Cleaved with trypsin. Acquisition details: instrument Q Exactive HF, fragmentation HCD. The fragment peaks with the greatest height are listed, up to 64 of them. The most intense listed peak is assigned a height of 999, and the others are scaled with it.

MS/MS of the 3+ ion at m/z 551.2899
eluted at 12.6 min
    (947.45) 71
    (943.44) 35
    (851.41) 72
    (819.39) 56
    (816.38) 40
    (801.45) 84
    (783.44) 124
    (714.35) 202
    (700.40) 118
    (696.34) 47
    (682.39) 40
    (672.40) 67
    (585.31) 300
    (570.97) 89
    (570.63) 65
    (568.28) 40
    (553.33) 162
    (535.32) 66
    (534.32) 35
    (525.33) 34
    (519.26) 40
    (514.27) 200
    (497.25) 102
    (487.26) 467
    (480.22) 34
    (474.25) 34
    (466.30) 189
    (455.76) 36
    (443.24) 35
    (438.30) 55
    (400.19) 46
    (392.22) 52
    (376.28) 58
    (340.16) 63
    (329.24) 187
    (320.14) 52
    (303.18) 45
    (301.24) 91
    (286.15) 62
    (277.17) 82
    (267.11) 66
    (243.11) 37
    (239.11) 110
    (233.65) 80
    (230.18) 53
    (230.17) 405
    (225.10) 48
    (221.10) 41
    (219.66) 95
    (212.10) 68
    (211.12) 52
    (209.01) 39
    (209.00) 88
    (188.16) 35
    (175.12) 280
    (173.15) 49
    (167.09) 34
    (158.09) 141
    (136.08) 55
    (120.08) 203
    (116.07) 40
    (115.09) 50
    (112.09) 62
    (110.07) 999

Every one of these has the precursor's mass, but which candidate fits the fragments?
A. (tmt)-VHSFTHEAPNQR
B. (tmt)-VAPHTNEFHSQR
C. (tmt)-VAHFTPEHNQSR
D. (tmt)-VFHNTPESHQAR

(tmt)-VHSFTHEAPNQR (A). The matched b and y ions number 13 for A, 3 for B, 2 for C and 2 for D.

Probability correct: 99%
Labelled peaks: 110.07 imm H, 112.09 imm R-NH3, 120.08 imm F, 158.09 y1-NH3, 175.12 y1, 211.12 internal TH-CO, 212.10 internal PN, 221.10 internal TH-H2O, 225.10 internal HS, 230.17 tag ion, 233.65 b2++, 239.11 internal TH, 243.11 internal NQ, 267.11 internal HE, 277.17 b3++, 286.15 y2-NH3, 301.24 a1, 303.18 y2, 329.24 b1, 340.16 internal PNQ, 392.22 b5-H2O++, 400.19 y3-NH3, 438.30 a2, 466.30 b2, 497.25 y4-NH3, 514.27 y4, 525.33 a3, 535.32 b3-H2O, 553.33 b3, 568.28 y5-NH3, 585.31 y5, 672.40 a4, 682.39 b4-H2O, 696.34 y6-H2O, 700.40 b4, 714.35 y6, 783.44 b5-H2O, 801.45 b5, 851.41 y7